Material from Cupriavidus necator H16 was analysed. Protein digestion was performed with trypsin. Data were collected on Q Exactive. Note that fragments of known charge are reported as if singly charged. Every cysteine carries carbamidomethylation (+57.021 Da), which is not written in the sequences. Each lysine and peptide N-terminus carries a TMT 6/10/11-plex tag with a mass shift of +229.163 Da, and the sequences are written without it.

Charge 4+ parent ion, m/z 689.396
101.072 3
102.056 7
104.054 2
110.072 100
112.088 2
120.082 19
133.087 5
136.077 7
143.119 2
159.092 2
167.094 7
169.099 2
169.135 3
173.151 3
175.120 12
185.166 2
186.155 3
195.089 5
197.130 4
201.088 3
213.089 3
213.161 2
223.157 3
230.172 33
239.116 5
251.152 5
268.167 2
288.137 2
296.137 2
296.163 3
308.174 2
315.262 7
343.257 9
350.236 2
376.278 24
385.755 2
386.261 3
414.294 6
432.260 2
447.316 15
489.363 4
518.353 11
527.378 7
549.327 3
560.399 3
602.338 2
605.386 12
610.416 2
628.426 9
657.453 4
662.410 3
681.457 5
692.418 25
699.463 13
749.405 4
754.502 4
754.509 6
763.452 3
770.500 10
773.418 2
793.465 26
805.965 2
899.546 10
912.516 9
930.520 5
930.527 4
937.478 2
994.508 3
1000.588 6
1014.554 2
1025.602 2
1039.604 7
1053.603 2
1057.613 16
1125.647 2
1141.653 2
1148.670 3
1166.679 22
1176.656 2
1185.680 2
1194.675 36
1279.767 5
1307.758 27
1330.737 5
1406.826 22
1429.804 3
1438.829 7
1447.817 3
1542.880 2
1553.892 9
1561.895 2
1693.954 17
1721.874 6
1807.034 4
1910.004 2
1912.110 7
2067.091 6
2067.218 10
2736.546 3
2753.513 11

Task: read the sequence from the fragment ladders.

Taking the precursor at m/z 689.396 with its charge of 4+, we get a neutral mass of 2753.555 Da.

y series (read from the C-terminus; start 19.018, water plus a proton):
y1 376.278: +357.260 = K(+229.16)
y2 447.316: +71.038 = A
y3 518.353: +71.037 = A
y4 605.386: +87.033 = S
y5 692.418: +87.032 = S
y6 793.465: +101.047 = T
y7 930.520: +137.055 = H
y? 1447.817: +517.297 = a gap that could be C(+57.02) + K(+229.16)
From the end of the y ladder to the whole peptide (MH+): 1306.75 = a gap that this step does not resolve

In the b series, reading runs from the N-terminus and begins at a proton (1.007):
b1 343.257: +342.250 = L/I with the terminal +229.16
b2 414.294: +71.037 = A
b3 527.378: +113.084 = L/I
b4 628.426: +101.048 = T
b5 699.463: +71.037 = A
b6 770.500: +71.037 = A
b7 899.546: +129.046 = E
b8 1000.588: +101.042 = T
b9 1057.613: +57.025 = G
b10 1194.675: +137.062 = H
b11 1307.758: +113.083 = L/I
b12 1406.826: +99.068 = V
b13 1553.892: +147.066 = F

From b 1553.892, y 930.520 and the neutral mass: 271.16 = a gap that this step does not resolve

The steps fix LALTAAETGHLVF<gap 271.16>HTSSAAK, where a mass stands for residues that they leave open. Any L could be I.

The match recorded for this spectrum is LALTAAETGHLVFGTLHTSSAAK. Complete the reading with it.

Gap 271.16 -> GTL (271.153)
Calculated mass 2753.548 Da; observed 2753.555 Da.

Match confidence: very high, 99%
Peak labels: 376.278 = y1+ +K, 447.316 = y2+ +A, 518.353 = y3+ +A, 605.386 = y4+ +S, 692.418 = y5+ +S, 793.465 = y6+ +T, 930.520 = y7+ +H, 1447.817 = y12+, 343.257 = b1+ +L, 414.294 = b2+ +A, 527.378 = b3+ +L, 628.426 = b4+ +T, 699.463 = b5+ +A, 770.500 = b6+ +A, 899.546 = b7+ +E, 1000.588 = b8+ +T, 1057.613 = b9+ +G, 1194.675 = b10+ +H, 1307.758 = b11+ +L, 1406.826 = b12+ +V, 1553.892 = b13+ +F, 805.965 = b14++ +G, 912.516 = y7-H2O+, 1025.602 = y8-H2O+, 1330.737 = y11-H2O+, 1429.804 = y12-H2O+, 1542.880 = y13-H2O+, 610.416 = b4-H2O+, 681.457 = b5-H2O+, 1039.604 = b9-H2O+, 1176.656 = b10-H2O+, 1693.954 = b15-H2O+, 1807.034 = b16-H2O+, 315.262 = a1+, 1166.679 = a10+, 1279.767 = a11+, 167.094 = internal-GH-CO, 185.166 = internal-LV-CO, 195.089 = internal-GH, 201.088 = internal-AE, 213.161 = internal-LV, 223.157 = internal-HL-CO, 239.116 = internal-HT, 251.152 = internal-HL, 296.137 = internal-TGH, 308.174 = internal-GHL, 102.056 = imm. E, 110.072 = imm. H, 120.082 = imm. F, 230.172 = tag ion